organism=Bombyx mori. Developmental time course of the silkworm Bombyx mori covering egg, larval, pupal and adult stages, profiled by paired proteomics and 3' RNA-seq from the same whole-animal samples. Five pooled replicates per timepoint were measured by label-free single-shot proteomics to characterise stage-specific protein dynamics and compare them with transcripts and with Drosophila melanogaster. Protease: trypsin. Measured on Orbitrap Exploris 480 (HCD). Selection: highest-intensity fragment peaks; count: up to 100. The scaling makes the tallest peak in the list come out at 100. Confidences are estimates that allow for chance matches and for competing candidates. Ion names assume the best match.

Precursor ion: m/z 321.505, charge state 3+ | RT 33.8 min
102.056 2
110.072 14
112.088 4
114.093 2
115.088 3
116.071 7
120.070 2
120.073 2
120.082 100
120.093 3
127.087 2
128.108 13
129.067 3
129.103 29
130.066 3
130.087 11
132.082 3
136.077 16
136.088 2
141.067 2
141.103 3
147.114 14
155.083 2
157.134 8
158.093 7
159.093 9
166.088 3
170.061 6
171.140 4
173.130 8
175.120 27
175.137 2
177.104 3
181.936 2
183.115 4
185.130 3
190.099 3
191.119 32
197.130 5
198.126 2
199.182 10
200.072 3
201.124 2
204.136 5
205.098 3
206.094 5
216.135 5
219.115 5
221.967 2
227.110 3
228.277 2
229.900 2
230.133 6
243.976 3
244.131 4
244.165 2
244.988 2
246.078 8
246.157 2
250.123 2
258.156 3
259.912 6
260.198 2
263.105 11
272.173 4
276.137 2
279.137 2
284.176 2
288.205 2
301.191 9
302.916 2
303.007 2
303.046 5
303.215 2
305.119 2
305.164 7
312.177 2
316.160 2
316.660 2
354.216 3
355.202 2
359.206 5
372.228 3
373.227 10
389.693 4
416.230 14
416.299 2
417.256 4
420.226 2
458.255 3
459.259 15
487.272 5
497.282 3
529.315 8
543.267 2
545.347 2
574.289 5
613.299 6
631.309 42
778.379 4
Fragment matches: 147.114 y1, 244.131 y2, 372.228 y3, 459.259 y4, 230.133 y4++, 574.289 y5, 631.309 y6, 316.160 y6++, 778.379 y7, 389.693 y7++, 185.130 b2, 129.103 y1-H2O, 130.087 y1-NH3, 354.216 y3-H2O, 355.202 y3-NH3, 279.137 y5-NH3++, 613.299 y6-H2O, 157.134 a2, 276.137 int(AFG), 120.082 immonium F
Likeliest peptide: IAFGDSKD(-h2o)K
Estimated confidence: fairly high
Modifications: dehydration on D8 | Explained intensity: 41% | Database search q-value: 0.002 | Order taken from the database: I1-A2